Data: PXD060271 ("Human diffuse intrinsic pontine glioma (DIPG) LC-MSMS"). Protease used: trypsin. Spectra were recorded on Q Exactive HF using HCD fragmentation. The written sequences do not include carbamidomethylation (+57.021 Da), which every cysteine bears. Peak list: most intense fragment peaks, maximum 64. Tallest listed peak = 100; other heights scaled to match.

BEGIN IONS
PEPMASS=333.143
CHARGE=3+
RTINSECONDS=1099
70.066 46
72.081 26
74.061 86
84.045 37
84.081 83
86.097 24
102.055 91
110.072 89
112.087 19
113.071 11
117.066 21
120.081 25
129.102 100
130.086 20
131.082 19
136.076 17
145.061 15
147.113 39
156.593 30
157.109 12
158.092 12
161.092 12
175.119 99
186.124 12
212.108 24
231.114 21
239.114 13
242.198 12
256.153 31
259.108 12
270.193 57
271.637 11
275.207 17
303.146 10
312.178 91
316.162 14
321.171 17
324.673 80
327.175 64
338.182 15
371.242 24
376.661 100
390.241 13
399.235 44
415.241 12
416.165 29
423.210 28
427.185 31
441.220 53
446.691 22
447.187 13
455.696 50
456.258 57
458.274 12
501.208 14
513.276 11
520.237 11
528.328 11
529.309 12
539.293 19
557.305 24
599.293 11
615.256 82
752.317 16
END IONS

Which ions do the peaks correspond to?
175.119: y1 +R; 338.182: y2 +Y; 501.208: y3 +M[Dioxidation]; 615.256: y4 +N; 752.317: y5 +H; 376.661: y5^2+; 427.185: y6^2+ +T; 455.696: y7^2+ +G; 145.061: b2 +SG; 157.109: y1-18; 158.092: y1-17; 446.691: y7-18^2+; 447.187: y7-17^2+; 117.066: a2; 74.061: Imm-T; 110.072: Imm-H; 112.087: Imm-R-17; 136.076: Imm-Y

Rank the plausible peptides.
SGTHNM[Dioxidation]YR [fairly confident, 90%]

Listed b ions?
b2.